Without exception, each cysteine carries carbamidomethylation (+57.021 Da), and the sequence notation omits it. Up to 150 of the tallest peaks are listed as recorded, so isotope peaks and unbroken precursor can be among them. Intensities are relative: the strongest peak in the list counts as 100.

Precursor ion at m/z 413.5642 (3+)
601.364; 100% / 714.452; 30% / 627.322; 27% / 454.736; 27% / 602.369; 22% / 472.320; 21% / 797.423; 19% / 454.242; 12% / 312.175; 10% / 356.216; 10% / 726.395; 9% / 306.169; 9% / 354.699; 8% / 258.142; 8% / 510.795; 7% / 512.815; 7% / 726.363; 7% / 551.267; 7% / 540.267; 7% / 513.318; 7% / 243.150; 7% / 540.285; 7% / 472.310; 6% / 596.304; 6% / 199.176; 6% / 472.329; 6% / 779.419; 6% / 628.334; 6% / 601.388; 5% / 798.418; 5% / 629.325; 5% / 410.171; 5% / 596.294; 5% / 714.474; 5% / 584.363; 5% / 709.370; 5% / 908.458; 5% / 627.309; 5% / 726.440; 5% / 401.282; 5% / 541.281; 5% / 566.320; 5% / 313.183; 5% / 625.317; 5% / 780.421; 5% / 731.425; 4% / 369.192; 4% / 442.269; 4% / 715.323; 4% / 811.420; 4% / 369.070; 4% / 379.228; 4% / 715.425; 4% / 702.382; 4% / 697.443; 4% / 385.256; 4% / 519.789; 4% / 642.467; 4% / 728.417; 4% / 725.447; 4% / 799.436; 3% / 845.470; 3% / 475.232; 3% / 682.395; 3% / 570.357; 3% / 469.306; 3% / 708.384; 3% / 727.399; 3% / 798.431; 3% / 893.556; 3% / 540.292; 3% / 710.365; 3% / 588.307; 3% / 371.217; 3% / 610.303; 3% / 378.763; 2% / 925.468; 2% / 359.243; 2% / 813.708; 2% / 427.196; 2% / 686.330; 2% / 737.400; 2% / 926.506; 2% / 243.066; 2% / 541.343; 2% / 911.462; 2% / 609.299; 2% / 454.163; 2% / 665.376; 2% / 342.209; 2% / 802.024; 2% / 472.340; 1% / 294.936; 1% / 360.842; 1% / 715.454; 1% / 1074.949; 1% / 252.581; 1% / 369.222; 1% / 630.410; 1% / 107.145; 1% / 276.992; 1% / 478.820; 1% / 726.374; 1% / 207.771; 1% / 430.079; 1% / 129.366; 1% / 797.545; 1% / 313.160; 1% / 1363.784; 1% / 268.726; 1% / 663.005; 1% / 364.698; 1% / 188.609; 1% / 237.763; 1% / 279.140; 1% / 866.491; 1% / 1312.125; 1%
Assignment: SLLQAVSLDHR [99%]
Elemental formula: C53H91N17O17
Theoretical neutral mass: 1237.6779 Da
Precursor mass error: -5.7 ppm
Matched intensity: 25%
Cleavages seen: 7 of 10
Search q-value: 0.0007
Source protein: Vitamin B12 import ATP-binding protein BtuD (NEF87_001423, A0ABY6HP87)
Protein positions: 148-158
Organism: Candidatus Lokiarchaeum
Ions assigned:
y2 312.18
y6-18^2 354.70
y3-17 410.17
b4 442.27
y8-18^2 454.24
y8-17^2 454.74
y9^2 519.79
y4 540.29
y5-18 609.30
y5-17 610.30
y5 627.32
y6-18 708.38
y6-17 709.37
y6 726.40
y6 M+1 727.40
y7-18 779.42
y7-18 M+1 780.42
y7 797.42
y7 M+1 798.43
y8-17 908.46
y8 925.47
Likely also present: IIEILAR/2 at m/z 414.27, with b3 356.22, y3 359.24, b4 469.31, y5 601.36, y6 714.45

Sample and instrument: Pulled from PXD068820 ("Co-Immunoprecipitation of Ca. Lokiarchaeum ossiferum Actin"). Sample origin: Candidatus Lokiarchaeum ossiferum. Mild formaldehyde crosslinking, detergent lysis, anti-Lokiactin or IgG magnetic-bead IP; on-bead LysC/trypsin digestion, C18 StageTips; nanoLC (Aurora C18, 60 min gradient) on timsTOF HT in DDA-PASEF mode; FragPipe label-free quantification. For digestion, trypsin was used. Instrument for these spectra: timsTOF HT.